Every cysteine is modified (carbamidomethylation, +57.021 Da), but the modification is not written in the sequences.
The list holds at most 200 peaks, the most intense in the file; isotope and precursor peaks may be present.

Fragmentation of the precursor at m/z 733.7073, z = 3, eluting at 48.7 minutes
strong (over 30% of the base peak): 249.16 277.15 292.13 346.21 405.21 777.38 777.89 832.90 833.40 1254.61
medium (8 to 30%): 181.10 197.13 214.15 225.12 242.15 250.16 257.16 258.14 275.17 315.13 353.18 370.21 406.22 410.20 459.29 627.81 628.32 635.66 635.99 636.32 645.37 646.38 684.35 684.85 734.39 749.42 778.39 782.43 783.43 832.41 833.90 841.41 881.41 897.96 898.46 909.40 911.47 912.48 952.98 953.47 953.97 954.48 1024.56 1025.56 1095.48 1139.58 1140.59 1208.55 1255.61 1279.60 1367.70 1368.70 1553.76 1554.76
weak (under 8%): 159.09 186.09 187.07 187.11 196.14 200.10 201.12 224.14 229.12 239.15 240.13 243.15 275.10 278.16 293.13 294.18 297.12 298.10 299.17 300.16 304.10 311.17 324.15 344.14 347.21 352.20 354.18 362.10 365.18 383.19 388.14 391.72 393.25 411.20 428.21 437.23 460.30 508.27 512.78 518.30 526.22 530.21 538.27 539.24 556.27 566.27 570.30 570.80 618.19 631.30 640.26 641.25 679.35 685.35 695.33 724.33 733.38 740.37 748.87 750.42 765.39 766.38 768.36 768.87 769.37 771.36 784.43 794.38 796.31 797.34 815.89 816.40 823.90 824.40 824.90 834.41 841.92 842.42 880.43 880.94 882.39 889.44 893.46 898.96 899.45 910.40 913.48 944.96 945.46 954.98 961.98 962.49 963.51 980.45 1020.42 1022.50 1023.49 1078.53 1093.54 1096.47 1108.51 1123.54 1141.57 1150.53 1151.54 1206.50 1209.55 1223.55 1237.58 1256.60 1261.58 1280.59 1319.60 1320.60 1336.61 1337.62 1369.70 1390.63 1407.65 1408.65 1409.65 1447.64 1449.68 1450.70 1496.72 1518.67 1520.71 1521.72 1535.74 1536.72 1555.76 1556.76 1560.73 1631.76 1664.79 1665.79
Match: LYQLQGEIDDLEHWIAQK
Assignment confidence: 99%
Alternative assignments: none found
Chemical formula: C100H151N25O31
Calculated monoisotopic mass: 2198.1008 Da
Explained intensity: 67%
Bonds covered: 15 of 17
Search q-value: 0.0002
Precursor neutral mass: 2198.100 Da
Order taken from the database: L1-Y2, Q17-K18
Peaks accounted for: imm. W (159.09), internal-QG (186.09), internal-GE (187.07), internal-AQ (200.10), internal-ID-CO (201.12), internal-QL-CO (214.15), internal-ID (229.12), internal-QL (242.15), internal-QL isotope (243.15), a2 (249.16), a2 isotope (250.16), y2-H2O (257.16), y2-NH3 (258.14), y2 (275.17), b2 (277.15), b2 isotope (278.16), internal-YQ (292.13), internal-YQ isotope (293.13), internal-QGE-H2O (297.12), internal-LQG (299.17), internal-GEI (300.16), internal-QGE (315.13), internal-HW (324.15), internal-IDD (344.14), y3 (346.21), y3 isotope (347.21), internal-QLQ (370.21), y6^2+ (391.72), b3 (405.21), b3 isotope (406.22), internal-LQGE (428.21), internal-HWI (437.23), y4 (459.29), y4 isotope (460.30), internal-HWIA (508.27), y8^2+ (512.78), b4 (518.30), internal-LEHW (566.27), y9^2+ (570.30), y9^2+ isotope (570.80), y10^2+ (627.81), y5 (645.37), y5 isotope (646.38), y11^2+ (684.35), y11^2+ isotope (684.85), y11^2+ 2nd isotope (685.35), y12^2+ (748.87), b13-H2O^2+ (768.87), y13^2+ (777.38), y13^2+ isotope (777.89), y13^2+ 2nd isotope (778.39), y6 (782.43), y6 isotope (783.43), y14-NH3^2+ (832.90), y14-NH3^2+ isotope (833.40), y14-NH3^2+ 2nd isotope (833.90), y14-NH3^2+ 3rd isotope (834.41), y14^2+ (841.41), y14^2+ isotope (841.92), y14^2+ 2nd isotope (842.42), y15-NH3^2+ (889.44), y7-H2O (893.46), y15^2+ (897.96), y15^2+ isotope (898.46), y15^2+ 2nd isotope (898.96), y7 (911.47), y7 isotope (912.48), y7 2nd isotope (913.48), y16-H2O^2+ (952.98), y16-NH3^2+ (953.47), y16-NH3^2+ isotope (953.97), y16-NH3^2+ 2nd isotope (954.48), y16-NH3^2+ 3rd isotope (954.98), y16^2+ (961.98), y16^2+ isotope (962.49), y8 (1024.56), y8 isotope (1025.56), y9 (1139.58), y9 isotope (1140.59), y10-NH3 (1237.58), y10 (1254.61), y10 isotope (1255.61), y11 (1367.70), y11 isotope (1368.70), y11 2nd isotope (1369.70), y13-H2O (1535.74), y13 (1553.76), y13 isotope (1554.76), y13 2nd isotope (1555.76), y13 3rd isotope (1556.76), y14-NH3 (1664.79), y14-NH3 isotope (1665.79)

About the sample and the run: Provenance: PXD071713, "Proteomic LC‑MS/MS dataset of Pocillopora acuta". This sample is of Pocillopora acuta origin. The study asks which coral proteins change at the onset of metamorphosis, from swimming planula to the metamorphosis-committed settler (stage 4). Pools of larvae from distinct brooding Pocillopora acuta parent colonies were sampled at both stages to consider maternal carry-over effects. Protein cleavage by trypsin. Spectra were acquired by HCD fragmentation; the instrument was Q Exactive HF.